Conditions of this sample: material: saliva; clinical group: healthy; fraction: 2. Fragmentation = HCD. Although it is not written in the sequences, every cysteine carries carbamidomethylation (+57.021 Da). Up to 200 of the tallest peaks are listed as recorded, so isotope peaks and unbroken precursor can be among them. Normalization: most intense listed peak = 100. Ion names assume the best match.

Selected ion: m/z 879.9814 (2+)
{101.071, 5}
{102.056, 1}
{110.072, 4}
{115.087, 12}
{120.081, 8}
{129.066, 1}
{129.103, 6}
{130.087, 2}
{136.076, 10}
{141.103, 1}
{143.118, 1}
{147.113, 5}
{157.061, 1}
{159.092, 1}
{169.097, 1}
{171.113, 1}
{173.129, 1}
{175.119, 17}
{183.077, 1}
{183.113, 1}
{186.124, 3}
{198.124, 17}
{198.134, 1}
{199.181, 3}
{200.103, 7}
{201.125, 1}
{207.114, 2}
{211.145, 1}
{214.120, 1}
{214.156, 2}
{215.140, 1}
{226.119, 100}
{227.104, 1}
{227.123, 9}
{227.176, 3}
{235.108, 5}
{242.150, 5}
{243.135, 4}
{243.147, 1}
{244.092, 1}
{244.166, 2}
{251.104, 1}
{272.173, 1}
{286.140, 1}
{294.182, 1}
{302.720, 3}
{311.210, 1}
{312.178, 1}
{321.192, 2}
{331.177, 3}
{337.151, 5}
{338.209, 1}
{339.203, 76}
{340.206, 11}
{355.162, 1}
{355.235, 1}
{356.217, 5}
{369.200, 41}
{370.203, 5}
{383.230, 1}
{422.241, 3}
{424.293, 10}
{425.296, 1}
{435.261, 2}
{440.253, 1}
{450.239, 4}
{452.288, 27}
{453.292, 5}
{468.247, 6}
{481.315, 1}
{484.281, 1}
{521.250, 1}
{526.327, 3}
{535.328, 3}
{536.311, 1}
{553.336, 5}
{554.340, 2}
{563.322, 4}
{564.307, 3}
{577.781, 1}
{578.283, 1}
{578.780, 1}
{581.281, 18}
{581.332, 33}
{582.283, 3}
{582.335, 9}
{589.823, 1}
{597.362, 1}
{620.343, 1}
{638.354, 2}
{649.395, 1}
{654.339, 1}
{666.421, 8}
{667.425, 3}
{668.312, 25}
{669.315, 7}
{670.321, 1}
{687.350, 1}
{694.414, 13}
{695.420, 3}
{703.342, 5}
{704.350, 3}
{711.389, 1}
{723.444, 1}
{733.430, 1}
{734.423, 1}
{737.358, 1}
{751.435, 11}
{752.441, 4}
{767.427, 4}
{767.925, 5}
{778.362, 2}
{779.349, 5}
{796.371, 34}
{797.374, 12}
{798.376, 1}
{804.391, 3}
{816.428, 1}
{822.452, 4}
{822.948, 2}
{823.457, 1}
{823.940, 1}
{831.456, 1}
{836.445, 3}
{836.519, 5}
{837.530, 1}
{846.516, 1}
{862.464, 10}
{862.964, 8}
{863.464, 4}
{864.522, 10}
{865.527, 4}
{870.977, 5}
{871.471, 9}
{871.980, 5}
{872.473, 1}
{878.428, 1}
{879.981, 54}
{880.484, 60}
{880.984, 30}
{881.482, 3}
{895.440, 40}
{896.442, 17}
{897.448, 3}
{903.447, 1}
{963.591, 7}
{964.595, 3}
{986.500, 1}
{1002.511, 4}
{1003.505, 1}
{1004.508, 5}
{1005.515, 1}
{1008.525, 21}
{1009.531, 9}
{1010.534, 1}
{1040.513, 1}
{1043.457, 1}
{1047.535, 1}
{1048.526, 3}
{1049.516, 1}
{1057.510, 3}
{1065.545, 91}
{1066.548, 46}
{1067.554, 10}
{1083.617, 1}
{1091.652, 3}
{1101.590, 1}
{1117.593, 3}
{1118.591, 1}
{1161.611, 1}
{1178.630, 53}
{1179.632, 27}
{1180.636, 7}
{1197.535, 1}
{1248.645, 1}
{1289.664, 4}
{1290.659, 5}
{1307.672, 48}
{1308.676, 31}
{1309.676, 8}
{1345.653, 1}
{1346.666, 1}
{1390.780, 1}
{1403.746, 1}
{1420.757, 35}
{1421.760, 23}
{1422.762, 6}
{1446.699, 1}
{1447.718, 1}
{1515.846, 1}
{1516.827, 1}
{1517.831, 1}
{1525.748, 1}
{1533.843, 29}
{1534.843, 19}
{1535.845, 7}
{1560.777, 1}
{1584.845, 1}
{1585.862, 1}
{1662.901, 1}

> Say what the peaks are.
175.119 y1
312.178 y2
369.200 y3
581.281 y5
668.312 y6
796.371 y7
895.440 y8
1008.525 y9
1065.545 y10
1178.630 y11
589.823 y11²⁺
1307.672 y12
654.339 y12²⁺
1420.757 y13
1533.843 y14
767.427 y14²⁺
831.456 y15²⁺
226.119 b2
339.203 b3
452.288 b4
581.332 b5
694.414 b6
751.435 b7
864.522 b8
963.591 b9
1091.652 b10
1584.845 b15
778.362 y7-H2O
779.349 y7-NH3
1047.535 y10-H2O
1048.526 y10-NH3
1161.611 y11-NH3
1289.664 y12-H2O
1516.827 y14-NH3
822.452 y15-H2O²⁺
321.192 b3-H2O
435.261 b4-NH3
563.322 b5-H2O
564.307 b5-NH3
733.430 b7-H2O
846.516 b8-H2O
198.124 a2
311.210 a3
424.293 a4
553.336 a5
666.421 a6
723.444 a7
870.977 precursor-H2O²⁺
871.471 precursor-NH3²⁺
879.981 precursor²⁺
143.118 LG-CO internal
171.113 LG internal
199.181 LL-CO internal
214.156 QL-CO internal
215.140 LE-CO internal
227.176 LL internal
242.150 QL internal
243.135 LE internal
338.209 LLE-H2O internal
355.235 QLL internal
356.217 LLE internal
484.281 QLLE internal
101.071 Imm-Q
102.056 Imm-E
110.072 Imm-H
227.123 b2 isotope
340.206 b3 isotope
370.203 y3 isotope
425.296 a4 isotope
453.292 b4 isotope
554.340 a5 isotope
582.283 y5 isotope
582.335 b5 isotope
667.425 a6 isotope
669.315 y6 isotope
670.321 y6 2nd isotope
695.420 b6 isotope
752.441 b7 isotope
767.925 y14²⁺ isotope
797.374 y7 isotope
798.376 y7 2nd isotope
822.948 y15-H2O²⁺ isotope
865.527 b8 isotope
871.980 precursor-NH3²⁺ isotope
880.484 precursor²⁺ isotope
880.984 precursor²⁺ 2nd isotope
881.482 precursor²⁺ 3rd isotope
896.442 y8 isotope
897.448 y8 2nd isotope
964.595 b9 isotope
1009.531 y9 isotope
1010.534 y9 2nd isotope
1066.548 y10 isotope
1067.554 y10 2nd isotope
1179.632 y11 isotope
1180.636 y11 2nd isotope
1290.659 y12-H2O isotope
1308.676 y12 isotope
1309.676 y12 2nd isotope
1421.760 y13 isotope
1422.762 y13 2nd isotope
1517.831 y14-NH3 isotope
1534.843 y14 isotope
1535.845 y14 2nd isotope
1585.862 b15 isotope

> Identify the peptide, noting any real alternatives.
1. PQLLELGLVQSPDGHR: 0.99

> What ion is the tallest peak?
Identity of m/z 226.119: b2 - the first 2 residues (PQ), charge 1+.